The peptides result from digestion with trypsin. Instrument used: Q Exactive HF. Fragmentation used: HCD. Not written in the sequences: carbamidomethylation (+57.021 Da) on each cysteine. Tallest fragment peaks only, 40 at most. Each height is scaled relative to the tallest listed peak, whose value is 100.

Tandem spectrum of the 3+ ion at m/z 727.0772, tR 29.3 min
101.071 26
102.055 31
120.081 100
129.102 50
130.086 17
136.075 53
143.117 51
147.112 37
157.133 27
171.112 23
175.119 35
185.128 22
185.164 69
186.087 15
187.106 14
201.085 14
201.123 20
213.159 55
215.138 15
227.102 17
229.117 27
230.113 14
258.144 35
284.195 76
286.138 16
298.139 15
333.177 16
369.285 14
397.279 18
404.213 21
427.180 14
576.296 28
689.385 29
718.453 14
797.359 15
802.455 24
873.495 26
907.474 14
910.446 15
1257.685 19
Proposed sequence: VIALPEAEVEAAIALLTAAGEK
Certainty: firm
Formula: C98H167N23O32
Calculated monoisotopic mass: 2178.2148 Da
Intensity explained: 65%
Bonds covered: 11 of 21
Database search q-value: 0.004
Precursor neutral mass: 2178.210 Da
Peak labels: 102.055 imm E, 129.102 y(1)-H2O, 130.086 y(1)-NH3, 147.112 y(1), 157.133 internal IA-CO, 185.128 internal IA, 185.164 a(2), 201.085 internal EA, 201.123 internal EV-CO, 213.159 b(2), 215.138 internal LT, 227.102 internal PE, 229.117 internal EV, 258.144 y(2)-H2O, 284.195 b(3), 298.139 internal PEA, 333.177 y(3), 369.285 a(4), 397.279 b(4), 404.213 y(4), 427.180 internal PEAE, 576.296 y(6), 689.385 y(7), 802.455 y(8), 873.495 y(9), 1257.685 y(13)